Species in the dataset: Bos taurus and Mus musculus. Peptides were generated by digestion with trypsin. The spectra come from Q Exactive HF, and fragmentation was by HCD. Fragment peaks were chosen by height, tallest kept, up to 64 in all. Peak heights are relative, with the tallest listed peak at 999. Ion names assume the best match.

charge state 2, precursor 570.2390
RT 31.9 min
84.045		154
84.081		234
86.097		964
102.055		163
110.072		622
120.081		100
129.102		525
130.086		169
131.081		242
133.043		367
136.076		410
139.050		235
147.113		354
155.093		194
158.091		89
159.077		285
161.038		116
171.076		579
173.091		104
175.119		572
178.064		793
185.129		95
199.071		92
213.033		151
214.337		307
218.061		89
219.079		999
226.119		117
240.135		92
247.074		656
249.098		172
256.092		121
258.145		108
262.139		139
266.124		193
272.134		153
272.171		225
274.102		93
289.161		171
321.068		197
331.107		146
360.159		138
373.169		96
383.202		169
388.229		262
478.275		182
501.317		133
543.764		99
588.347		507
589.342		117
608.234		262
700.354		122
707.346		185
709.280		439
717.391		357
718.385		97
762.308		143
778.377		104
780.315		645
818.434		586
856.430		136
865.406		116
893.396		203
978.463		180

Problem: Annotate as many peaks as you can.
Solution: 147.113 = y1; 262.139 = y2; 608.234 = y5; 709.280 = y6; 780.315 = y7; 893.396 = y8; 247.074 = b2; 360.159 = b3; 129.102 = y1-H2O; 130.086 = y1-NH3; 373.169 = y3-H2O; 762.308 = y7-H2O; 219.079 = a2; 84.045 = imm E-H2O; 84.081 = imm K-NH3; 86.097 = imm L/I; 102.055 = imm E; 133.043 = imm C(cam)

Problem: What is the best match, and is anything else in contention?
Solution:
1. DMIATGC(cam)EDK, probability 99%

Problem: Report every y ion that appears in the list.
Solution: y1, y2, y5, y6, y7 and y8.

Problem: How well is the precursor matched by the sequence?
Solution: Referenced to the computed m/z of 570.2390, the error is 0.0 ppm.